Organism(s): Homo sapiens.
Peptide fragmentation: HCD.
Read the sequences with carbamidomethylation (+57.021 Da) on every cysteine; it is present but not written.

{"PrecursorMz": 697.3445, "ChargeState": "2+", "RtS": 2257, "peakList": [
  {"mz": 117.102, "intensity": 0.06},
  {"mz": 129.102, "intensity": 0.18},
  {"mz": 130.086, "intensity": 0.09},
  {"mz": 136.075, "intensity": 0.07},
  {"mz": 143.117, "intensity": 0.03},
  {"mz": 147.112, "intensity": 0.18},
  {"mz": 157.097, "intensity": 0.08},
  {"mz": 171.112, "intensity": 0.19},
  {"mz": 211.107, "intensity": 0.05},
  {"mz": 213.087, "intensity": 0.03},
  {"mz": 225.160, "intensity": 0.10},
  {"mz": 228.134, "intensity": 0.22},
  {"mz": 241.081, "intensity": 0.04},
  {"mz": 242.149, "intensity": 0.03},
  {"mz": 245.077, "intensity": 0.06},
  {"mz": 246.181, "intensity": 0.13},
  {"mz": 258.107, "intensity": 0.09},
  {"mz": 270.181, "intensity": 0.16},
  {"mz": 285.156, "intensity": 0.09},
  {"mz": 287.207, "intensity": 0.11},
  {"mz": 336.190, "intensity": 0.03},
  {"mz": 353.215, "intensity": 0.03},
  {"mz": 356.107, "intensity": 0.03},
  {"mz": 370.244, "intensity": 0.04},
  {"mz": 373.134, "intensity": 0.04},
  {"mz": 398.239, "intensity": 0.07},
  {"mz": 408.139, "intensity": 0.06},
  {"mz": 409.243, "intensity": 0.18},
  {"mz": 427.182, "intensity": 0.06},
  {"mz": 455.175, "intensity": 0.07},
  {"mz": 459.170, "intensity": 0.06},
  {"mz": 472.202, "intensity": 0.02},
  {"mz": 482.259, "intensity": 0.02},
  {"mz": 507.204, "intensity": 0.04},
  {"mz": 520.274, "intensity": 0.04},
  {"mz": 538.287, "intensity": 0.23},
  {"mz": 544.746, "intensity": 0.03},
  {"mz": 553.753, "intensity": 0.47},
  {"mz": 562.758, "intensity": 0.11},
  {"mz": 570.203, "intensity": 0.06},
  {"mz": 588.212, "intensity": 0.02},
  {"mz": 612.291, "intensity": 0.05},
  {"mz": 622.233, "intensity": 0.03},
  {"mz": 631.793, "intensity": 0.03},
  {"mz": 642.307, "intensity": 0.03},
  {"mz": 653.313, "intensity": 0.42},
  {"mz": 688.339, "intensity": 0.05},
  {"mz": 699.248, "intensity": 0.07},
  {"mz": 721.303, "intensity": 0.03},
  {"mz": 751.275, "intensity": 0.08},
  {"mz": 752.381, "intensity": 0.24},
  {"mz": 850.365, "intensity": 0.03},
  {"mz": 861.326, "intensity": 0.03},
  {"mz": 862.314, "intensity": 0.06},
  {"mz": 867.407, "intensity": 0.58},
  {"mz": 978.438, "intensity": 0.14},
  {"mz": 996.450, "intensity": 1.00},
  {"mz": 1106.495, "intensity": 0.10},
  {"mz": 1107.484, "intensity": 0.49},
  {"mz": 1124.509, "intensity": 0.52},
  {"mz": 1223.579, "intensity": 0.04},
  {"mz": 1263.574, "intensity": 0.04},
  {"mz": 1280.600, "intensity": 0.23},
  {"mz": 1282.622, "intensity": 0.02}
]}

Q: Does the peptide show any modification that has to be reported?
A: No, nothing to report.

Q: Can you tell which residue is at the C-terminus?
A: Lysine, K.

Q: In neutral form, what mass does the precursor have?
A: With 1.00728 as the proton mass, (m/z − 1.00728) × 2 = 1392.674 Da.

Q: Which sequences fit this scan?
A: LGVQEDVDEYVK
Confidence in the match: confident

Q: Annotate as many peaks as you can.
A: 996.45 is y8, 867.41 is y7, 1124.51 is y9, 1107.48 is y9-NH3, 553.75 is y9-H2O^2, 653.31 is y5, 752.38 is y6, 1280.60 is y11, 538.29 is y4, 228.13 is VQ internal, 171.11 is b2, 409.24 is y3, 147.11 is y1, 129.10 is y1-H2O, 270.18 is b3, 978.44 is y8-H2O, 246.18 is y2, 562.76 is y9^2, 1106.50 is y9-H2O, 130.09 is y1-NH3, 258.11 is QE internal, 285.16 is GVQ internal, 157.10 is GV internal, 136.08 is imm Y, 398.24 is b4, 245.08 is ED internal, 408.14 is DEY internal, 459.17 is EDVD internal, 612.29 is y10^2, 688.34 is parent-H2O^2, 520.27 is y4-H2O, 1263.57 is y11-NH3, 370.24 is a4, 373.13 is QED internal, 507.20 is VDEY internal, 1223.58 is y10, 642.31 is b6, 631.79 is y11-H2O^2, 143.12 is a2, 472.20 is VQED internal

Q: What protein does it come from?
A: Reticulocalbin-2 (RCN2, Q14257), residues 45 to 56.

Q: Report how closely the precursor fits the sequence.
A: Computed m/z 697.3459, giving -2.0 ppm error.

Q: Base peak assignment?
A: The peak at m/z 996.450 comes from y8, that is, the last 8 residues (EDVDEYVK), charge 1+.

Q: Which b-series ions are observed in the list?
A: b2, b3, b4 and b6.